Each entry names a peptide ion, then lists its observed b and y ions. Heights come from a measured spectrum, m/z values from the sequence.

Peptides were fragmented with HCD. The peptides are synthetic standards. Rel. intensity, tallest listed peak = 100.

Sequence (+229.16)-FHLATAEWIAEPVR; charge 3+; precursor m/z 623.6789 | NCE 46
175.119,"24.0"(y1+) 257.652,"19.0"(b2++)
274.187,"2.0"(y2+) 314.194,"15.0"(b3++)
349.713,"11.0"(b4++) 371.240,"32.0"(y3+)
377.239,"43.0"(b1+) 400.237,"4.0"(b5++)
435.755,"2.0"(b6++) 500.283,"6.0"(y4+)
514.298,"100.0"(b2+) 571.320,"26.0"(y5+)
627.382,"16.0"(b3+) 684.404,"15.0"(y6+)
698.419,"10.0"(b4+) 799.466,"4.0"(b5+)
870.503,"11.0"(b6+) 999.546,"6.0"(b7+)
1070.563,"1.0"(y9+) 1171.611,"1.0"(y10+)

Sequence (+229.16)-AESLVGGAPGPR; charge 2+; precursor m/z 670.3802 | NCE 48
175.119,"100.0"(y1+) 272.172,"21.8"(y2+)
301.207,"54.5"(b1+) 329.193,"12.7"(y3+)
426.246,"50.9"(y4+) 430.250,"60.0"(b2+)
497.283,"7.3"(y5+) 517.282,"94.5"(b3+)
554.305,"10.9"(y6+) 611.326,"23.6"(y7+)
630.366,"87.3"(b4+) 710.394,"16.4"(y8+)
729.434,"23.6"(b5+) 786.456,"27.3"(b6+)
823.478,"9.1"(y9+) 843.477,"52.7"(b7+)
910.510,"20.0"(y10+) 914.514,"7.3"(b8+)
1039.553,"7.3"(y11+)

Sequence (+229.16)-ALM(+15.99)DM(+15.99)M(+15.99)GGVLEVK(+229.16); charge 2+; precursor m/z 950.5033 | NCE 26
301.207,"28.0"(b1+) 376.276,"100.0"(y1+)
414.291,"34.0"(b2+) 475.344,"67.0"(y2+)
561.327,"17.0"(b3+) 604.387,"40.0"(y3+)
676.354,"77.0"(b4+) 717.471,"32.0"(y4+)
800.403,"7.0"(y12++) 816.539,"9.0"(y5+)
823.389,"6.0"(b5+) 930.582,"25.0"(y7+)
970.424,"7.0"(b6+) 1077.618,"8.0"(y8+)
1183.536,"14.0"(b9+) 1224.653,"40.0"(y9+)
1296.620,"10.0"(b10+) 1339.680,"12.0"(y10+)
1425.662,"16.0"(b11+) 1486.715,"8.0"(y11+)
1524.731,"20.0"(b12+)

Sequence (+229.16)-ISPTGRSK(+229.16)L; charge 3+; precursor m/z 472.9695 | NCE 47
132.102,"3.0"(y1+) 343.254,"55.0"(b1+)
395.261,"2.0"(y5++) 421.258,"4.0"(b6++)
430.286,"100.0"(b2+) 445.785,"1.0"(y6++)
489.360,"15.0"(y2+) 494.311,"5.0"(y7++)
537.827,"9.0"(y8++) 576.392,"24.0"(y3+)
628.387,"6.0"(b4+) 685.408,"4.0"(b5+)
928.541,"2.0"(b7+) 987.615,"3.0"(y7+)
1074.647,"3.0"(y8+)

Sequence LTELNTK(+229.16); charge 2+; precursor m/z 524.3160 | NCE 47
215.139,"58.6"(b2+) 376.276,"100.0"(y1+)
477.323,"86.2"(y2+) 591.366,"75.9"(y3+)
704.450,"25.9"(y4+) 833.493,"5.2"(y5+)

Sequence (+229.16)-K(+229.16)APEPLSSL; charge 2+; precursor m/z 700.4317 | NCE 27
219.134,"5.0"(y2+) 306.166,"4.0"(y3+)
442.784,"63.0"(b4++) 491.310,"13.0"(b5++)
516.303,"29.0"(y5+) 547.852,"100.0"(b6++)
587.428,"12.0"(b1+) 591.368,"91.0"(b7++)
634.884,"69.0"(b8++) 658.465,"14.0"(b2+)
742.398,"7.0"(y7+) 813.435,"4.0"(y8+)
884.561,"20.0"(b4+) 1094.697,"3.0"(b6+)
1181.729,"1.0"(b7+)

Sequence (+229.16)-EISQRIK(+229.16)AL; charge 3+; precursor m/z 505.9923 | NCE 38
359.213,"60.0"(b1+) 422.248,"40.0"(b5++)
472.297,"80.0"(b2+) 522.840,"20.0"(y7++)
559.329,"60.0"(b3+) 560.397,"100.0"(y3+)
579.382,"80.0"(y8++) 673.481,"60.0"(y4+)
687.387,"20.0"(b4+)

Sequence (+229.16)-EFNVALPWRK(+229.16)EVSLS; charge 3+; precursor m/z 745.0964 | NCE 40
106.050,"1.0"(y1+) 219.134,"4.0"(y2+)
359.213,"70.0"(b1+) 506.281,"30.0"(b2+)
524.322,"2.0"(y7++) 534.277,"1.0"(y5+)
620.324,"100.0"(b3+) 665.888,"17.0"(y9++)
671.877,"5.0"(b9++) 719.393,"67.0"(b4+)
722.430,"4.0"(y10++) 757.948,"6.0"(y11++)
790.430,"86.0"(b5+) 807.482,"3.0"(y12++)
864.504,"4.0"(y13++) 891.535,"8.0"(y6+)
903.514,"33.0"(b6+) 915.027,"3.0"(b11++)
938.038,"9.0"(y14++) 1008.078,"3.0"(b13++)
1330.768,"10.0"(y9+) 1443.852,"2.0"(y10+)
1514.889,"3.0"(y11+)